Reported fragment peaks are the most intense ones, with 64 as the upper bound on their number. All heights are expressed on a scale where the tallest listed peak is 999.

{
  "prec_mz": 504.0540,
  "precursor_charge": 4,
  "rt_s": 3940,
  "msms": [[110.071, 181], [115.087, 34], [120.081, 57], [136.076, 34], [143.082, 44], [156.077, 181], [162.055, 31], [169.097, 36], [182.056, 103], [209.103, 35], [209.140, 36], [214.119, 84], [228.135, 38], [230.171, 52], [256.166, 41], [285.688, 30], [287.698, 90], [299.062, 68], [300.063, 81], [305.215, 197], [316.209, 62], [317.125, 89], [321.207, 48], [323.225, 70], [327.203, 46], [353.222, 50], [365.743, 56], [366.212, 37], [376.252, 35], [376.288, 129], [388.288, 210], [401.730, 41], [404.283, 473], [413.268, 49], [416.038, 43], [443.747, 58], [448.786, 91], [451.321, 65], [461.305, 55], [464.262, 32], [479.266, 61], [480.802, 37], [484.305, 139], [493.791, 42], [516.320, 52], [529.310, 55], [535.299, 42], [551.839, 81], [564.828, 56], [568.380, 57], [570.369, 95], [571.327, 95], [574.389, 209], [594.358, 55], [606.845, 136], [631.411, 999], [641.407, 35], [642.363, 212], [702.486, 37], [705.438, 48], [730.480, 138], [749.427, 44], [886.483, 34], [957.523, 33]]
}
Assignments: 110.071 (imm. H), 136.076 (imm. Y), 156.077 (y1), 228.135 (int VAG), 305.215 (intact tag), 327.203 (int VAGV), 376.288 (a1), 404.283 (b1), 570.369 (int HK(tmtpro)), 574.389 (b3), 606.845 (y8(2+)), 631.411 (b4), 642.363 (y9(2+)), 702.486 (a5), 730.480 (b5)
First choice: (tmtpro)-VVAGVAT(-h2o)ALGHK(tmtpro)YH
Confidence: 30%
Close rivals: nothing close

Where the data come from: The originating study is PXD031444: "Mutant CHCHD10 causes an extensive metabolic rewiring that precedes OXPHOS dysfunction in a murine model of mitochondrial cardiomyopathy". Origin (species): Mus musculus. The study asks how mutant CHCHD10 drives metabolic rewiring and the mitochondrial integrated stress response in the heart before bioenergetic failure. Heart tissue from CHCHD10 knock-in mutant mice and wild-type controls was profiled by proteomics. Conditions of this sample: material: heart. Protease for the digest: trypsin. Instrument used: Orbitrap Fusion Lumos. Fragmentation used: HCD.